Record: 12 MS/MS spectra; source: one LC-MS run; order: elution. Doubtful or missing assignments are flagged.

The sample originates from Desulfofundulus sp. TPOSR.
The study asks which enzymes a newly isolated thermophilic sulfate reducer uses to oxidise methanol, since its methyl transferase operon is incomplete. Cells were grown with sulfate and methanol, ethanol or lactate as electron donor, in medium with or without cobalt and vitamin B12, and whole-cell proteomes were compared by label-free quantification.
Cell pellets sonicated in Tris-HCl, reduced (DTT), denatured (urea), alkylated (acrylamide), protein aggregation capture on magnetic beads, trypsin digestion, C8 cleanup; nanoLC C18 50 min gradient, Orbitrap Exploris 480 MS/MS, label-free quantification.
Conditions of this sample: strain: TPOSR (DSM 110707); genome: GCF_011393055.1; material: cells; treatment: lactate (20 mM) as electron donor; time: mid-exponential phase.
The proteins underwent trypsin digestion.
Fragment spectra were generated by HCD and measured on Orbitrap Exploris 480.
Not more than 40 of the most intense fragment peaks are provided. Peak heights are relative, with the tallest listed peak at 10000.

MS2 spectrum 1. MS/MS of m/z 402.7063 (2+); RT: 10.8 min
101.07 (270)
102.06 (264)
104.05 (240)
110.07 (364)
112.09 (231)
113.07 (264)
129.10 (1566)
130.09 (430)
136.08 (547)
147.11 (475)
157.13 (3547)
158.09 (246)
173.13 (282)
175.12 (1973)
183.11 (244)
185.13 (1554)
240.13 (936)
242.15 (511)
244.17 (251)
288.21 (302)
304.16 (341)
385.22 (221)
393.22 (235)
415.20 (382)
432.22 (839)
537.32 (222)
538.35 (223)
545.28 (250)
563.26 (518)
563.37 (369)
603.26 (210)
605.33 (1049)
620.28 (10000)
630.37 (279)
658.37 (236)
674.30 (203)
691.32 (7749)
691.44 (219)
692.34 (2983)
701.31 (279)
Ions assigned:
  175.12 y1+ +R
  304.16 y2+ +E
  432.22 y3+ +Q
  563.26 y4+ +M
  620.28 y5+ +G
  691.32 y6+ +A
  185.13 b2+ +LA
  242.15 b3+ +G
  158.09 y1-NH3+
  415.20 y3-NH3+
  603.26 y5-NH3+
  674.30 y6-NH3+
  157.13 a2+
  101.07 Imm-Q
  102.06 Imm-E
  104.05 Imm-M
  112.09 Imm-R-NH3
Candidate peptides: {"LAGMQER": "firm, 99%"}
Precursor mass error: +2.6 ppm | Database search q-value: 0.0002 | Measured neutral mass: 803.398 Da

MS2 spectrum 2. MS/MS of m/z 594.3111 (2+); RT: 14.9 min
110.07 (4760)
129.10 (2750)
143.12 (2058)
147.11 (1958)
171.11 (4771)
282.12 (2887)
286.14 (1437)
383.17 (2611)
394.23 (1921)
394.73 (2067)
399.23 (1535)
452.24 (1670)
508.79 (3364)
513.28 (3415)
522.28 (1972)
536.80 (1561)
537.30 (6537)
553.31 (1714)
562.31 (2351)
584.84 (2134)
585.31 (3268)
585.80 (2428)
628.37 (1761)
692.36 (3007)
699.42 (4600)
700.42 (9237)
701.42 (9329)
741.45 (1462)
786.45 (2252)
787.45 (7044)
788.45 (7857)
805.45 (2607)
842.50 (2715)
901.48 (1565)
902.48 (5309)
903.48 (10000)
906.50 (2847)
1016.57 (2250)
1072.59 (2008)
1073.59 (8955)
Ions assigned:
  147.11 y1+ +K
  692.36 y6+
  129.10 y1-H2O+
  628.37 y6-CH4SO+
  562.31 prec-CH4SO++
  585.31 prec-H2O++
  585.80 prec-NH3++
  110.07 Imm-H
Candidate peptides: {"TGHTVGEIM[+15.9949]VK": "tentative, 60%", "something else": "tentative, 40%"}
Measured neutral mass: 1186.608 Da

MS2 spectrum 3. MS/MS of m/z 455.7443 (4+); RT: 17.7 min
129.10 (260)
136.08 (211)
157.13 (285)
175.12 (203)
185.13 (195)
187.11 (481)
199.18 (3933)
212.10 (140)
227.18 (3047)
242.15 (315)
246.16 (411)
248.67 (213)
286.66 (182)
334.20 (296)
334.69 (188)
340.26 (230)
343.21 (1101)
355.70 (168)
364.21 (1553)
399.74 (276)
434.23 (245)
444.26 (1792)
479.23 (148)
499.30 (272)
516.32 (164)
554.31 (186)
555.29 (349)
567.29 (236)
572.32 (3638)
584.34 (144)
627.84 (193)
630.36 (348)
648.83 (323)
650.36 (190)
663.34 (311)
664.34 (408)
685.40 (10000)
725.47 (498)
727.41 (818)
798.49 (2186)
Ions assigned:
  175.12 y1+ +R
  567.29 y9++
  648.83 y10++ +Y
  136.08 Imm-Y
Candidate peptides: {"AGKGPIYMRTEEAIQR": "tentative, 60%", "something else": "tentative, 40%"}
Measured neutral mass: 1818.948 Da

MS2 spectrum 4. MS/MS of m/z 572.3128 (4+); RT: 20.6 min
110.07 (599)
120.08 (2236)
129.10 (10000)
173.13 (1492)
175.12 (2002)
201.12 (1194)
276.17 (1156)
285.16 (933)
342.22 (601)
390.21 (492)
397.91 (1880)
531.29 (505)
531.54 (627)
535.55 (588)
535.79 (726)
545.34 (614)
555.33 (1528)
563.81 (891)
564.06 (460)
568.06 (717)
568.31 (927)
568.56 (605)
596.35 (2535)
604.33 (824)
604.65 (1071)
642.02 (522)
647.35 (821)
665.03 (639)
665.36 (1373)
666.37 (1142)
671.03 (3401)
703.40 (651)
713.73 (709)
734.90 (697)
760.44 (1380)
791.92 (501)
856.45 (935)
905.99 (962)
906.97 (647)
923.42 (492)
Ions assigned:
  390.21 y3+ +WGK
  647.35 y5+ +EK
  760.44 y6+ +L
  666.37 y12++
  734.90 y13++ +H
  791.92 y14++ +N
  856.45 y15++ +E
  905.99 y16++ +V
  604.33 y16+++
  642.02 y17+++ +L
  671.03 y18+++ +S
  713.73 y19+++ +K
  535.55 y19++++
  276.17 b2+ +FK
  129.10 y1-H2O+
  568.06 prec-NH3++++
  110.07 Imm-H
  120.08 Imm-F
  535.79 y19++++ isotope
  568.31 prec-NH3++++ isotope
  604.65 y16+++ isotope
Candidate peptides: {"FKSLVENHGGEVTKLEKWGK": "firm, 99%"}
Precursor mass error: +2.3 ppm | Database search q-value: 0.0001 | Measured neutral mass: 2285.222 Da

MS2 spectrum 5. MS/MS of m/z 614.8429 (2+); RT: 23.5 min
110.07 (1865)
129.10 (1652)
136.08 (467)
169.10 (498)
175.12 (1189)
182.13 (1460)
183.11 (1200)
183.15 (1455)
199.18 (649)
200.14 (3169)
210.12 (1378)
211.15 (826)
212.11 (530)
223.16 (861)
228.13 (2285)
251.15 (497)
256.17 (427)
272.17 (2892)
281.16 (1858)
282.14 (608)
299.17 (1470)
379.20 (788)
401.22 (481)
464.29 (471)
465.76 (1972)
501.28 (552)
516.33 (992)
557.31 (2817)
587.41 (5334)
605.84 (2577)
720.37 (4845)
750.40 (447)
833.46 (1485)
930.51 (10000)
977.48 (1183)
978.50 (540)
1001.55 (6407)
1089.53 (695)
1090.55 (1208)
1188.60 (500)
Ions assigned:
  175.12 y1+ +R
  272.17 y2+ +P
  401.22 y3+ +E
  557.31 y5+ +GV
  720.37 y6+ +Y
  833.46 y7+ +L
  930.51 y8+ +P
  465.76 y8++
  1001.55 y9+ +A
  228.13 b2+ +QV
  299.17 b3+ +A
  210.12 b2-H2O+
  281.16 b3-H2O+
  282.14 b3-NH3+
  379.20 b4-NH3+
  200.14 a2+
  605.84 prec-H2O++
  169.10 int(AP)
  183.15 int(PL-CO)
  211.15 int(PL)
  136.08 Imm-Y
Candidate peptides: {"QVAPLYGVEPR": "firm, 99%"}
Precursor mass error: +8.2 ppm | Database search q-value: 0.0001 | Measured neutral mass: 1227.671 Da

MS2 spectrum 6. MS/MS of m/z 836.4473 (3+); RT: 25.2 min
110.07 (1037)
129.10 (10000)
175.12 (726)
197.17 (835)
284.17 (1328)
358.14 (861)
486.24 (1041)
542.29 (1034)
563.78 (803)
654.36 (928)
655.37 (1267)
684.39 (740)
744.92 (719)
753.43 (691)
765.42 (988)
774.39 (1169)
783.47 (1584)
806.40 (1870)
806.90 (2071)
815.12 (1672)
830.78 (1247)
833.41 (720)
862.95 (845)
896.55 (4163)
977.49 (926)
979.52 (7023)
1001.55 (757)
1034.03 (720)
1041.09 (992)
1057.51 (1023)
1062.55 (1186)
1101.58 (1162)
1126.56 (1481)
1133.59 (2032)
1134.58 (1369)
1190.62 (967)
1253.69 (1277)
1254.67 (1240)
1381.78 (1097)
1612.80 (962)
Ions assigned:
  284.17 y2+ +HK
  654.36 y5+ +IQE
  753.43 y6+ +V
  979.52 y8+ +PE
  1126.56 y9+ +M[+15.9949]
  563.78 y9++
  1254.67 y10+ +K
  806.40 y13++ +PME
  862.95 y14++ +L
  1133.59 y19++
  684.39 b6+
  783.47 b7+ +V
  896.55 b8+ +L
  1253.69 b11+ +PME
  1381.78 b12+ +K
  129.10 y1-H2O+
  1101.58 y19-CH4SO++
  830.78 prec-NH3+++
  358.14 int(PME)
  486.24 int(PMEK)
  110.07 Imm-H
  806.90 y13++ isotope
Candidate peptides: {"KIAELEVLPMEKM[+15.9949]PEVIQEHK": "firm, 99%"}
Precursor mass error: +1.0 ppm | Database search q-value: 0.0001 | Measured neutral mass: 2506.320 Da

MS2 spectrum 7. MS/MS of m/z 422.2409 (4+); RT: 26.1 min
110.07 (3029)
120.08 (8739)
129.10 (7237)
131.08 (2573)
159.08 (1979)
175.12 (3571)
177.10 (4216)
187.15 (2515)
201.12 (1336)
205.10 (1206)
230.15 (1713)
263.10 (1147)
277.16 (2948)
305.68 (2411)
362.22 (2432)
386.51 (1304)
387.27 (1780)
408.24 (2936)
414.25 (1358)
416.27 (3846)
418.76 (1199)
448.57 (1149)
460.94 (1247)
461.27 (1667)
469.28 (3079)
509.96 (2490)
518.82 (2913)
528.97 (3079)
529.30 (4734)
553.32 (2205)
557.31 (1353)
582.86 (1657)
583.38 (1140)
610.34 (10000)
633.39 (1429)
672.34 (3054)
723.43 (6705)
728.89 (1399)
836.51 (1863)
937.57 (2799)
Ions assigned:
  175.12 y1+ +R
  416.27 y3+ +LQ
  553.32 y4+ +H
  277.16 y4++
  610.34 y5+ +G
  305.68 y5++
  723.43 y6+ +L
  362.22 y6++
  836.51 y7+ +I
  418.76 y7++
  937.57 y8+ +T
  469.28 y8++
  518.82 y9++ +V
  582.86 y10++ +K
  633.39 y11++ +T
  460.94 y12+++ +D
  509.96 y13+++ +F
  528.97 y14+++ +G
  159.08 b2+ +TG
  131.08 a2+
  177.10 int(GF-CO)
  201.12 int(VT)
  205.10 int(GF)
  230.15 int(TK)
  263.10 int(FD)
  110.07 Imm-H
  120.08 Imm-F
  461.27 y12+++ isotope
  529.30 y14+++ isotope
Candidate peptides: {"TGFDTKVTILGHLQR": "firm, 99%"}
Precursor mass error: +5.0 ppm | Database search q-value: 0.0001 | Measured neutral mass: 1684.934 Da

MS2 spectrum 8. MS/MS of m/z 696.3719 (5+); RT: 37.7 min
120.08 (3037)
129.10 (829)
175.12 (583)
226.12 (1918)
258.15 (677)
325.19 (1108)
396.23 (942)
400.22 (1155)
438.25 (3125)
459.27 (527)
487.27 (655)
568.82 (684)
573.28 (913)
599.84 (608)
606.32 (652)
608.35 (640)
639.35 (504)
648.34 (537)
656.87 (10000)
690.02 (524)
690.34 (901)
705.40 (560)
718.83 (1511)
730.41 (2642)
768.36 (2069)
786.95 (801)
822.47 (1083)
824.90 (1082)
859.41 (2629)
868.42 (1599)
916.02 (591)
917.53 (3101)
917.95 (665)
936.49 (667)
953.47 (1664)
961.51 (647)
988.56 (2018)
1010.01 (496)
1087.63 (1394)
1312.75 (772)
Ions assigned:
  175.12 y1+ +R
  917.53 y7+
  459.27 y7++
  988.56 y8+ +A
  1087.63 y9+ +V
  608.35 y10++ +Q
  1312.75 y11+ +P
  656.87 y11++
  438.25 y11+++
  730.41 y12++ +F
  487.27 y12+++
  786.95 y13++ +L
  822.47 y14++ +A
  258.15 b2+ +KE
  400.22 b4+ +AA
  718.83 b12++
  768.36 b13++ +V
  824.90 b14++ +I
  868.42 b15++ +S
  917.95 b16++ +V
  953.47 b17++ +A
  1010.01 b18++ +L
  599.84 y10-NH3++
  859.41 b15-H2O++
  226.12 int(PQ)
  325.19 int(PQV)
  396.23 int(PQVA)
  120.08 Imm-F
Candidate peptides: {"KEAAPYM[+15.9949]QKEEDVISVALFPQVAPQFLKER": "tentative, 50%", "KEAAPYM[+15.9949]QKEEDVLSVALFPQVAPQFLKER": "tentative, 50%"}
Measured neutral mass: 3476.823 Da

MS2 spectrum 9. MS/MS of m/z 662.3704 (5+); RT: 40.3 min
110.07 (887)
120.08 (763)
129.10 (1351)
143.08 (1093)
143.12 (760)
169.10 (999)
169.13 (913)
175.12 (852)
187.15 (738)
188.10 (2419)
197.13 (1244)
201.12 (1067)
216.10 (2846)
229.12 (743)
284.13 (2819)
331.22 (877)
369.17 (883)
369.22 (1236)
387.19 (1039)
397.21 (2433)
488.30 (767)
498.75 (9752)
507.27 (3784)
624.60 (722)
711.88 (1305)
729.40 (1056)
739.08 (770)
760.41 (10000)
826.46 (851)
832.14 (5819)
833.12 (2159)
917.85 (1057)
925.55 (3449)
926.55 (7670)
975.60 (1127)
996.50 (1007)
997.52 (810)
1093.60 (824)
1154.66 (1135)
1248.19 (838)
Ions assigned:
  175.12 y1+ +R
  331.22 y2+ +R
  996.50 y9+
  498.75 y9++
  711.88 y13++
  760.41 y14++ +P
  507.27 y14+++
  832.14 y23+++
  917.85 y26+++ +SAV
  216.10 b2+ +NT
  188.10 a2+
  169.13 int(VP-CO)
  197.13 int(VP)
  201.12 int(LS)
  229.12 int(LD)
  387.19 int(DLSA)
  110.07 Imm-H
Candidate peptides: {"NTLDLSAVPLVKSLSHLPVIVDPSHATGDRR": "good, 90%"}
Precursor mass error: +3.3 ppm | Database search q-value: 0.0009 | Measured neutral mass: 3306.816 Da

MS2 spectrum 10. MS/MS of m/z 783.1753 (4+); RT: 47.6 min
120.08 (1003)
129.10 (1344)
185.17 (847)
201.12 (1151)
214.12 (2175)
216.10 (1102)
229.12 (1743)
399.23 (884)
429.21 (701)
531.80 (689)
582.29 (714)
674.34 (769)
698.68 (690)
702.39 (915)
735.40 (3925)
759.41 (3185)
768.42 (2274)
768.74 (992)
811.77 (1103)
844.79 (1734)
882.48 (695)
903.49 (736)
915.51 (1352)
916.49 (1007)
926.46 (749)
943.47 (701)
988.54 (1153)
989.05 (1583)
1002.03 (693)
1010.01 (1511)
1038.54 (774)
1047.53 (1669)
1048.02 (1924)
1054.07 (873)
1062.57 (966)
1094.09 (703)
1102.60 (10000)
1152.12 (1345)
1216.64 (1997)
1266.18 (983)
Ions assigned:
  702.39 y7+
  759.41 y8+ +G
  915.51 y10+ +GV
  1062.57 y11+ +F
  531.80 y11++
  903.49 y17++
  988.54 y19++ +GI
  1054.07 y20++ +M
  1102.60 y21++ +P
  735.40 y21+++
  1152.12 y22++ +V
  768.42 y22+++
  1216.64 y23++ +E
  1266.18 y24++ +V
  214.12 b2+ +VN
  429.21 b4+ +NT
  129.10 y1-H2O+
  1094.09 y21-NH3++
  582.29 b6-NH3+
  201.12 int(VE-CO)
  216.10 int(NT)
  229.12 int(VE)
  399.23 int(GLVE)
  120.08 Imm-F
Candidate peptides: {"VNNTGLVEVPMGITMREIIFGVGGGIRDGK": "good, 90%"}
Precursor mass error: +7.9 ppm | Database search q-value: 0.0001 | Measured neutral mass: 3128.672 Da

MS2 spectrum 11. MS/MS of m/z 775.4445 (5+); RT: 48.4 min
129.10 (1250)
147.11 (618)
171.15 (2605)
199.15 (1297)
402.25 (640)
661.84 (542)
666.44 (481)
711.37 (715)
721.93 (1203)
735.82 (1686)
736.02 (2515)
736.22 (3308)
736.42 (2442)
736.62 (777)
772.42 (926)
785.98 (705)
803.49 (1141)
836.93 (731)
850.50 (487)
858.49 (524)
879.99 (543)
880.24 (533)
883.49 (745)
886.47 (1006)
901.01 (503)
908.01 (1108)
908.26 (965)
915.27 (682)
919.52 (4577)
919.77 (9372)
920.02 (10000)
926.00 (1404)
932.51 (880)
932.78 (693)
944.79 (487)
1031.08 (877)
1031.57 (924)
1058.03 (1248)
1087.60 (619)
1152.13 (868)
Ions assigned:
  147.11 y1+ +K
  666.44 y6+
  803.49 y7+ +H
  402.25 y7++
  721.93 y13++
  785.98 y14++ +K
  850.50 y15++ +E
  735.82 y32^5
  199.15 b2+ +VV
  926.00 b16++
  1031.08 b18++ +PL
  1087.60 b19++ +L
  1152.13 b20++ +E
  129.10 y1-H2O+
  171.15 a2+
  736.02 y32^5 isotope
  736.22 y32^5 2nd isotope
  736.42 y32^5 3rd isotope
Candidate peptides: {"VVPGRPIPEEYTRENLPLLEKGIENLIHHIGIVK": "good, 90%"}
Precursor mass error: +4.8 ppm | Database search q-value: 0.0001 | Measured neutral mass: 3872.186 Da

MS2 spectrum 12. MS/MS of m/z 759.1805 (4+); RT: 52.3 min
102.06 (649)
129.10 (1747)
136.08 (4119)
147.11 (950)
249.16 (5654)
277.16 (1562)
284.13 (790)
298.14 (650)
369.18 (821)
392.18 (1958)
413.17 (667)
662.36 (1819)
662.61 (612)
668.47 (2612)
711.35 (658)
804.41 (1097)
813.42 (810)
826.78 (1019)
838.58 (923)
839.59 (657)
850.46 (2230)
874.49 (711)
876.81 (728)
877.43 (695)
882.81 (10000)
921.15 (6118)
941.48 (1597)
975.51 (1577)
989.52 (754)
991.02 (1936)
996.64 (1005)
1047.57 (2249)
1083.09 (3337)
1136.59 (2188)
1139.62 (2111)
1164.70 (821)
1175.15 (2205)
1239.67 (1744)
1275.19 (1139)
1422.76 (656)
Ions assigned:
  147.11 y1+ +K
  668.47 y6+
  838.58 y8+ +GL
  996.64 y10+ +GT
  813.42 b15++
  129.10 y1-H2O+
  1164.70 y12-H2O+
  711.35 b13-H2O++
  804.41 b15-H2O++
  102.06 Imm-E
  136.08 Imm-Y
Candidate peptides: {"LGLSSGEFLDRYTVSLIGEGTGLPVVLLK": "tentative, 60%", "something else": "tentative, 40%"}
Measured neutral mass: 3032.693 Da
Probable co-eluting peptide: LYDPAEALALVKEMASAKFDETVEVAVK, 4+, precursor 760.15. Ions: b2+ 277.16, b3+ 392.18, y8+ 874.49, y9+ 989.52, y10+ 1136.59, y13+ 1422.76